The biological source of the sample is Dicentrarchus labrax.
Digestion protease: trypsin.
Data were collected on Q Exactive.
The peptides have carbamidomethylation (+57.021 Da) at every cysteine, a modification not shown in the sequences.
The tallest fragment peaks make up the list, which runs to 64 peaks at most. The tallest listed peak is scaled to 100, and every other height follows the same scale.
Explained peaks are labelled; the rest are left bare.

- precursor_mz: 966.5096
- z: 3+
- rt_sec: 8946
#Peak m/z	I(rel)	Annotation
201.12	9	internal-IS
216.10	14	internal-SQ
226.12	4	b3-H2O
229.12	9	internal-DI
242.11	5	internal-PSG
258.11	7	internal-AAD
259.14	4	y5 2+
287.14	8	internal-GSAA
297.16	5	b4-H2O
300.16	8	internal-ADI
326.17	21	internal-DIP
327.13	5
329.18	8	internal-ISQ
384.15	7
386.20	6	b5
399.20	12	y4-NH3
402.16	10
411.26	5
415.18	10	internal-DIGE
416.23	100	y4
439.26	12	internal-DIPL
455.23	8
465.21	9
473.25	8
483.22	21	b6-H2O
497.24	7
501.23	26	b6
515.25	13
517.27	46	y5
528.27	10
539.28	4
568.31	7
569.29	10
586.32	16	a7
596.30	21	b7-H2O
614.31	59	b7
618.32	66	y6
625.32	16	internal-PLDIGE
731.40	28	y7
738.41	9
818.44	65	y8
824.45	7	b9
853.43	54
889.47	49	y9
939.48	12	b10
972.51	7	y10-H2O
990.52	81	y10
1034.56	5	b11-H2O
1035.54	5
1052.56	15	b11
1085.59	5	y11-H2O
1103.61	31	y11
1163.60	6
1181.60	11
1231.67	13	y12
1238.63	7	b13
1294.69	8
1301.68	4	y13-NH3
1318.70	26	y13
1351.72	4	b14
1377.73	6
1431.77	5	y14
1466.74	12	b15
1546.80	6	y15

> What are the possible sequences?
1. VGSAADIPLDIGELDISQLTASLTTPSGR: very high

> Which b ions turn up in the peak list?
b5, b6, b7, b9, b10, b11, b13, b14 and b15.